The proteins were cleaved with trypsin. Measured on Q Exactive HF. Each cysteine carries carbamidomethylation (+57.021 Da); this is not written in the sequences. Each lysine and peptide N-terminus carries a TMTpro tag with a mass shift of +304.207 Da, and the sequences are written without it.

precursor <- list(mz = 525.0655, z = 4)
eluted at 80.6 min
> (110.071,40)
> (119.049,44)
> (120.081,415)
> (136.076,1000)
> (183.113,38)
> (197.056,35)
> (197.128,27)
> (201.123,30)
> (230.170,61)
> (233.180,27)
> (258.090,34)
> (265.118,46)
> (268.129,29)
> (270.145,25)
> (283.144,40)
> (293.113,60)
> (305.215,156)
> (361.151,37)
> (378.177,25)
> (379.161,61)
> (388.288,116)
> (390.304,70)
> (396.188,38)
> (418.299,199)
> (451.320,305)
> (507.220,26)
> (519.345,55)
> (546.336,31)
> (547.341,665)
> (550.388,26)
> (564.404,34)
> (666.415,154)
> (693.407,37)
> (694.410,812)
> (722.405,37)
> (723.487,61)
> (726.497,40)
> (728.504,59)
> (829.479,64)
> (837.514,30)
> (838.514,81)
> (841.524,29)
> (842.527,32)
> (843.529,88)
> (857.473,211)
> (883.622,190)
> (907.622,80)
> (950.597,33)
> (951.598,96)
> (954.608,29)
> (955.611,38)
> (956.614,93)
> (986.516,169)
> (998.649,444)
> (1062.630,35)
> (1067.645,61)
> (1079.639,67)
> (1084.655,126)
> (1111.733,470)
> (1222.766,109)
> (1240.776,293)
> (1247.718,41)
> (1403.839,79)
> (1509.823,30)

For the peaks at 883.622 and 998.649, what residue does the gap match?
That is a gap of 115.027, so it matches aspartate (D) (residue mass 115.027).

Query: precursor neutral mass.
Mass (neutral) 2096.233 Da, computed as (m/z − 1.00728) × 4.

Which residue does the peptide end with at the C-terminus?
The residue is lysine (K).

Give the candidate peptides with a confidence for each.
IEFYELDKK - 99%

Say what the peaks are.
451.320 -> y1, 883.622 -> y2, 998.649 -> y3, 1111.733 -> y4, 1240.776 -> y5, 1403.839 -> y6, 418.299 -> b1, 547.341 -> b2, 694.410 -> b3, 857.473 -> b4, 986.516 -> b5, 1222.766 -> y5-H2O, 390.304 -> a1, 519.345 -> a2, 666.415 -> a3, 829.479 -> a4, 265.118 -> internal-YE-CO, 293.113 -> internal-YE, 120.081 -> Imm-F, 136.076 -> Imm-Y, 305.215 -> cleaved tag

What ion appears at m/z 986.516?
The ion observed at m/z 986.516 is b5. It represents the first 5 residues (IEFYE), charge 1+.

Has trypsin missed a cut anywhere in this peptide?
1 missed: after K8.

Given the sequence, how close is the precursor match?
By calculation the m/z is 525.0658, which means an error of -0.5 ppm.

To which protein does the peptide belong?
Phosphomannomutase (Pmm2, B5DF46), residues 138 to 146.